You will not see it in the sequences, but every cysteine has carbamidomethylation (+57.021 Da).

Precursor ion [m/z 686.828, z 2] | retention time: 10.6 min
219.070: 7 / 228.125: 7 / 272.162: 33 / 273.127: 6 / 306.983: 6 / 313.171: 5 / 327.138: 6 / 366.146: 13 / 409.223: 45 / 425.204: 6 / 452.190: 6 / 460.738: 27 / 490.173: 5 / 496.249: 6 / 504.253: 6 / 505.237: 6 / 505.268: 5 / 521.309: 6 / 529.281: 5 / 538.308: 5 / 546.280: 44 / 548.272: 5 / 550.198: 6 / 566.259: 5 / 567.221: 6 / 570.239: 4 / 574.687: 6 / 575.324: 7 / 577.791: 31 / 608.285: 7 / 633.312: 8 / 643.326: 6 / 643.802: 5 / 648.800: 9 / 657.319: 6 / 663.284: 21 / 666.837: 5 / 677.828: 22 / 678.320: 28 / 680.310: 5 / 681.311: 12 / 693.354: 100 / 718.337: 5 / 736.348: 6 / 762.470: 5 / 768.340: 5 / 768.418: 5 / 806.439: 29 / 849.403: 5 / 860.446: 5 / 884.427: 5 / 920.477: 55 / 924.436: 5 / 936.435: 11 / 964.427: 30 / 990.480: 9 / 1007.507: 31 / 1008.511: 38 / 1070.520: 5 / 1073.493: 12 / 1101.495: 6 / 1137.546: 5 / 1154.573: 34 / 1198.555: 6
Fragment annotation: 366.146 = b3, 409.223 = y3, 460.738 = y7++, 504.253 = y8++, 546.280 = y4, 550.198 = b5-NH3, 567.221 = b5, 577.791 = y9++, 643.326 = y10++, 663.284 = b6-NH3, 677.828 = precursor-H2O++, 678.320 = precursor-NH3++, 680.310 = b6, 693.354 = y5, 806.439 = y6, 920.477 = y7, 936.435 = a8, 964.427 = b8, 990.480 = y8-NH3, 1007.507 = y8, 1008.511 = y8 13C, 1073.493 = a9, 1101.495 = b9, 1137.546 = y9-NH3, 1154.573 = y9, 1198.555 = b10
Rank 1: SMFSNLFHHPR
Estimated confidence: 99%
Theoretical neutral mass: 1371.6506 Da
Intensity explained: 72%
Bond coverage: 10 of 10
Protein: Cilia- and flagella-associated protein 91 (Cfap91, Q8BRC6)
Precursor neutral mass: 1371.641 Da
Order taken from the database: none

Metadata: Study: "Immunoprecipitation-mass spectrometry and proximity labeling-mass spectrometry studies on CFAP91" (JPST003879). Sample origin: Mus musculus. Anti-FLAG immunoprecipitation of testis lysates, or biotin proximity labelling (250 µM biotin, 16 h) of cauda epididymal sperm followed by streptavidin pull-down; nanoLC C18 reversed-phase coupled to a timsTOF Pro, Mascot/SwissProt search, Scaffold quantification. The sample: method: nanoLC-MS/MS, timsTOF Pro. Proteins were subjected to digestion with trypsin.